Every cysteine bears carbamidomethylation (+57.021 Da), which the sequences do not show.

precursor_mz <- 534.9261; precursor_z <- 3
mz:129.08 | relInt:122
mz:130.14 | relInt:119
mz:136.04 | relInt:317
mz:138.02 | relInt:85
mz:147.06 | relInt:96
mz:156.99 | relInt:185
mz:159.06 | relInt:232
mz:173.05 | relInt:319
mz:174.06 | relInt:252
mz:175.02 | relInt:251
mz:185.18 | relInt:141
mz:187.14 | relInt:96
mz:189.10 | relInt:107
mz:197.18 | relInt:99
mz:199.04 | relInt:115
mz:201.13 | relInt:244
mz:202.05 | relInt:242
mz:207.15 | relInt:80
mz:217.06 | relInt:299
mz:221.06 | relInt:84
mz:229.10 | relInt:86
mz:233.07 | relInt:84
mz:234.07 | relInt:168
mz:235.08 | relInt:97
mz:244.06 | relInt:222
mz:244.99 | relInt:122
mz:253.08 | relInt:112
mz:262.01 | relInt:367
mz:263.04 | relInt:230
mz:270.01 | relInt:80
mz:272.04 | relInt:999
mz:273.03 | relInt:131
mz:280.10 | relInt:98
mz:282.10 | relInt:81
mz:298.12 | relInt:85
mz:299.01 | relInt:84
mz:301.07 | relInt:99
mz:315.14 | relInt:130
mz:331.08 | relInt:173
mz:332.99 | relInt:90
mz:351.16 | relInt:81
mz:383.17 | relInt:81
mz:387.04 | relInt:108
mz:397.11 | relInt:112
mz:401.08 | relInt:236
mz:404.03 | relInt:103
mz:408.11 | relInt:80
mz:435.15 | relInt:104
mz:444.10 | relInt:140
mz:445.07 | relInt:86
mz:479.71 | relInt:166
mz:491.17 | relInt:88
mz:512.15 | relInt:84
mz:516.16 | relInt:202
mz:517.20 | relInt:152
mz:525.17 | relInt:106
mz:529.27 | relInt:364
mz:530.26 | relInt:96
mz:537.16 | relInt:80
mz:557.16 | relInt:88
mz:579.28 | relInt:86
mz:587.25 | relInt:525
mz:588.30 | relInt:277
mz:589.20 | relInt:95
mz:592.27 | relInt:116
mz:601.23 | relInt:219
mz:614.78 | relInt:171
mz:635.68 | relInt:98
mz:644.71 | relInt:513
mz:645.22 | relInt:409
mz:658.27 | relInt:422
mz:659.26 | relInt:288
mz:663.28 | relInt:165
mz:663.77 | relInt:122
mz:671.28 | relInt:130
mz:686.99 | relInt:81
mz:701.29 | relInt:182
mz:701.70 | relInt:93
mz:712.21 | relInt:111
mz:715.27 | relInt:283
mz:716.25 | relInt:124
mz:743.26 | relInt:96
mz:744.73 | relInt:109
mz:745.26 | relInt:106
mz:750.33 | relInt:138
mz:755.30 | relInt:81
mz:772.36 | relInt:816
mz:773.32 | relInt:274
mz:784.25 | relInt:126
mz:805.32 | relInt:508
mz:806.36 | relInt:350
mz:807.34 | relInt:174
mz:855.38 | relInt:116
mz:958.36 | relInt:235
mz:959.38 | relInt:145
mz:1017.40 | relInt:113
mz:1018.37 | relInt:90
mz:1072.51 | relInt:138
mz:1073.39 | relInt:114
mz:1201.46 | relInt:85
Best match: NSISENWGWKEPR
Confidence in the match: 0.99
Chemical formula: C71H103N21O22 | Theoretical neutral mass: 1601.7587 Da | Bonds covered: 12 of 12 | Source protein: Chromosome segregation ATPase-like protein (Tery_1497, Q115P0) | Protein positions: 96-108 | Neutral mass: 1601.756 Da
Ions assigned: 175.02: y1, 272.04: y2, 401.08: y3, 529.27: y4, 715.27: y5, 772.36: y6, 958.36: y7, 479.71: y7++, 1072.51: y8, 1201.46: y9, 601.23: y9++, 644.71: y10++, 701.29: y11++, 744.73: y12++, 315.14: b3, 645.22: b6, 156.99: y1-H2O, 383.17: y3-H2O, 512.15: y4-NH3, 159.06: immonium W, 530.26: y4 M+1, 716.25: y5 M+1, 773.32: y6 M+1, 959.38: y7 M+1, 1073.39: y8 M+1

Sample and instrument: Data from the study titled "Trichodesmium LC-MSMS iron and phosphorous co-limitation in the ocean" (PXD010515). Sample from Trichodesmium erythraeum IMS101. Digest: trypsin. Instrument = Orbitrap Fusion. Low-resolution MS/MS; allow 0.5 m/z on fragment masses.